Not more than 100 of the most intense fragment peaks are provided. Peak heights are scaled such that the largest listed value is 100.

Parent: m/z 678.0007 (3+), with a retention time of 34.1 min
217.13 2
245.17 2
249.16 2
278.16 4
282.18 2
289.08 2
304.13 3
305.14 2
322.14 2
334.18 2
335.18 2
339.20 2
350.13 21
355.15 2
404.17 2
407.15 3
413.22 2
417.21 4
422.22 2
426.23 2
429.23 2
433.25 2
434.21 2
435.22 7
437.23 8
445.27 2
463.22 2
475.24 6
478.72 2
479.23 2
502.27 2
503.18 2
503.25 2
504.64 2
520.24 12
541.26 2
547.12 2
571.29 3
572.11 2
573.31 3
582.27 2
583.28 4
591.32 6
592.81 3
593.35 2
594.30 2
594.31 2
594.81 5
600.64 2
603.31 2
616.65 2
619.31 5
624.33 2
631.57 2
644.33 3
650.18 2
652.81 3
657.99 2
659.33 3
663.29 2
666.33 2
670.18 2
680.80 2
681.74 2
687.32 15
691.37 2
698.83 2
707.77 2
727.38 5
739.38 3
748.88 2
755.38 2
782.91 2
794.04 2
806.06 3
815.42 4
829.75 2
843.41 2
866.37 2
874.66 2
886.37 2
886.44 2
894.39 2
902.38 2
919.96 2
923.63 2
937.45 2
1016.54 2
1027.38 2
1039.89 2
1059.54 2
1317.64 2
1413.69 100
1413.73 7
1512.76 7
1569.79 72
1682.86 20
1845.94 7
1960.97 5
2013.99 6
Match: ADYIGVPEAGPFKPDHYR (confidence 0.99)
Mods: none; Precursor mass error: -2.3 ppm; Explained intensity: 61%; Bond coverage: 11 of 17; Neutral mass: 2030.980 Da; Order not shown by the fragments: P7-E8, A9-G10, P11-F12, P14-D15, H16-R18
Fragment matches: y3 (475.24); y5 (687.32); y6 (815.42); y8 (1059.54); y10^2 (594.30); y12 (1413.69); y13 (1512.76); y14 (1569.79); y15 (1682.86); y16 (1845.94); y17 (1960.97); b3 (350.13); b4 (463.22); b5 (520.24); b6 (619.31); y12-NH3^2 (698.83); a3 (322.14); a4 (435.22); int(YIG) (334.18); int(YIGV) (433.25)

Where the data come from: Taxonomy: Caulobacter vibrioides NA1000. The sample: strain: NA1000; material: whole cells. The digest was prepared with trypsin. Acquisition instrument: timsTOF Pro.